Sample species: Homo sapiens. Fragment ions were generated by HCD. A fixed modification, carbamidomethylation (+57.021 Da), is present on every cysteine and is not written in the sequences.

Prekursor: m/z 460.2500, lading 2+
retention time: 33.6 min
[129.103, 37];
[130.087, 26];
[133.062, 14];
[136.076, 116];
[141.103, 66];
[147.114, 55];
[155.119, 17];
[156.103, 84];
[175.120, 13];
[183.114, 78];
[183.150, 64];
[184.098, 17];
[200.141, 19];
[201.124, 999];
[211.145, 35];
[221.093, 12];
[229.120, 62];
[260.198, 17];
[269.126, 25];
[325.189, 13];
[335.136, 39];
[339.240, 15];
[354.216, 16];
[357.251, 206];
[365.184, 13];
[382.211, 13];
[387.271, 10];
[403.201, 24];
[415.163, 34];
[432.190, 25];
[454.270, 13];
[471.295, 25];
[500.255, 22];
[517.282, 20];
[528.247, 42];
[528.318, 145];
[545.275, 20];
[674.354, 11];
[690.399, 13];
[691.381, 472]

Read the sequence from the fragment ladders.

With m/z 460.2500 and charge 2+, the precursor has a neutral mass of 918.485 Da.

From a start of water plus a proton (19.018), the y ions read from the C-terminal end:
y1 147.114: +128.096 = K
y2 260.198: +113.084 = L/I
y3 357.251: +97.053 = P
y4 471.295: +114.044 = N
y5 528.318: +57.023 = G
y6 691.381: +163.063 = Y
From the end of the y ladder to the whole peptide (MH+): 228.11 = maybe D + L/I, or E + V, or M + P; order not shown

These steps get as far as <gap 228.11>YGNPLK, leaving the gaps open. L = Leu or Ile.

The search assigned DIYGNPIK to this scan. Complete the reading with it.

- DI: calculated 228.111, observed 228.11
Calculated mass 918.481 Da; observed 918.485 Da.

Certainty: high
Annotated peaks: 129.103 = y1-H2O; 130.087 = y1-NH3; 136.076 = imm(Y); 147.114 = y1; 183.150 = int. PI-CO; 201.124 = a2; 211.145 = int. PI; 221.093 = int. YG; 229.120 = b2; 260.198 = y2; 269.126 = int. GNP; 325.189 = int. NPI; 335.136 = int. YGN; 339.240 = y3-H2O; 357.251 = y3; 382.211 = int. GNPI; 432.190 = int. YGNP; 454.270 = y4-NH3; 471.295 = y4; 528.318 = y5; 674.354 = y6-NH3; 691.381 = y6